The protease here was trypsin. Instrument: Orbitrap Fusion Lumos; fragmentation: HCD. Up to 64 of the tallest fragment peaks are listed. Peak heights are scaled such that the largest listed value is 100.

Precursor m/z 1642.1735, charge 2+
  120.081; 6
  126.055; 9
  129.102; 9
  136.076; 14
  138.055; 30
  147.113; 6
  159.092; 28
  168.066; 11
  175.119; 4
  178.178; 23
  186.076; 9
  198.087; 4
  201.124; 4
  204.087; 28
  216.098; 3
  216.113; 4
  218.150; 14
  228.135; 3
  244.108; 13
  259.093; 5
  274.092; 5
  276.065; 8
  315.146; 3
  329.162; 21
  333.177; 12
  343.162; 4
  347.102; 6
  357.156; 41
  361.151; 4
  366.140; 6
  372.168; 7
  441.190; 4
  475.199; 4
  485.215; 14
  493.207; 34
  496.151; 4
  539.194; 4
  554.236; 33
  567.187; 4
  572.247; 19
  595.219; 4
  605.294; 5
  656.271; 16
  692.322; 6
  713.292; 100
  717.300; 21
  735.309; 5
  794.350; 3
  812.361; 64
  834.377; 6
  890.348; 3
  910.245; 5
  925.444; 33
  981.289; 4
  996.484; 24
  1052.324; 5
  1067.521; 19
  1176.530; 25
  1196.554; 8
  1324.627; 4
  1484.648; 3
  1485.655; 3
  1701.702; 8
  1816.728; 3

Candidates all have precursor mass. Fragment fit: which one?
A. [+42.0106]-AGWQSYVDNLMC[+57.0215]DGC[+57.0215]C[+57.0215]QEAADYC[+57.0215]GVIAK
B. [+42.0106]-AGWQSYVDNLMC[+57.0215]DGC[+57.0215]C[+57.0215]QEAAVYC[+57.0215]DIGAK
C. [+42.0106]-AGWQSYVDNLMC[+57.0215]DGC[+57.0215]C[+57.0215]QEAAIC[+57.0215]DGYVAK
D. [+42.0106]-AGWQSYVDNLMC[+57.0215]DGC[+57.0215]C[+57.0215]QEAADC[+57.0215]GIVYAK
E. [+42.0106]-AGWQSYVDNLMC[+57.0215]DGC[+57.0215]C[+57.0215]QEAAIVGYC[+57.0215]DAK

[+42.0106]-AGWQSYVDNLMC[+57.0215]DGC[+57.0215]C[+57.0215]QEAAIVGYC[+57.0215]DAK (E). b and y ions matched: 16 for A, 16 for B, 17 for C, 16 for D and 21 for E.

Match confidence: very strong, 99%
Interpreted peaks:
147.11: y1
218.15: y2
333.18: y3
493.21: y4
656.27: y5
713.29: y6
812.36: y7
925.44: y8
996.48: y9
1067.52: y10
1196.55: y11
1324.63: y12
1484.65: y13
1701.70: y15
1816.73: y16
357.16: b3
485.22: b4
572.25: b5
735.31: b6
834.38: b7
1176.53: b10
129.10: y1-H2O
201.12: y2-NH3
475.20: y4-H2O
794.35: y7-H2O
554.24: b5-H2O
717.30: b6-H2O
329.16: a3
198.09: int. QS-H2O
216.10: int. QS
216.11: int. GW-CO
228.14: int. NL
244.11: int. GW
276.07: int. C[+57.0215]D
315.15: int. WQ
343.16: int. DNL
347.10: int. C[+57.0215]DA
372.17: int. GWQ
496.15: int. GYC[+57.0215]D
136.08: Imm-Y
159.09: Imm-W
1485.66: y13 isotope